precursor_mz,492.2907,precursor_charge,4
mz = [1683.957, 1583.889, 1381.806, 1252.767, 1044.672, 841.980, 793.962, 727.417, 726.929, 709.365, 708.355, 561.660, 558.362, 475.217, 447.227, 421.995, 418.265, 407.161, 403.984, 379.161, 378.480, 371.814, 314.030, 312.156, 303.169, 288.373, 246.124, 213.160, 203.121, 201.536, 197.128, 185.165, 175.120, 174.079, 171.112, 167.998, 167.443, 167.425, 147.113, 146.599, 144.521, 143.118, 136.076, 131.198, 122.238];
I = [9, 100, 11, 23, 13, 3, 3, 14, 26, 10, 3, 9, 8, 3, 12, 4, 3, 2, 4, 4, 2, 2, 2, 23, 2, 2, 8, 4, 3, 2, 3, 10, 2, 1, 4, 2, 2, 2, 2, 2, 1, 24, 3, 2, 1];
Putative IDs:
#1 GLLVMAEHAPRPLLPPVR (0.99)
Mods: none | Matched intensity: 65% | Bonds covered: 9 of 17 | Organism: Trichoplusia ni | Observed mass: 1965.134 Da | Order not shown by the fragments: G1-L2, P10-V17
Peak assignments:
* 143.118 = a2
* 171.112 = b2
* 175.120 = y1
* 185.165 = int(LV-CO)
* 197.128 = int(PV)
* 213.160 = int(LV)
* 418.265 = y11+++
* 558.362 = y10++
* 561.660 = y15+++
* 726.929 = y13++
* 841.980 = y15++
* 1044.672 = y9
* 1252.767 = y11
* 1381.806 = y12
* 1583.889 = y14

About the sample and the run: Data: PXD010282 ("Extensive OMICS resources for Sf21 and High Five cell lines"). Organisms in this study: Spodoptera frugiperda and Trichoplusia ni. Sample conditions: strain: High Five; material: cells; extract: tryptic peptides, high pH reversed-phase prefractionated; method: MaxQuant Andromeda peak list, HCD FTMS. Digestion of the proteins employed trypsin. The software merged each recognised isotope cluster into one peak at charge 1.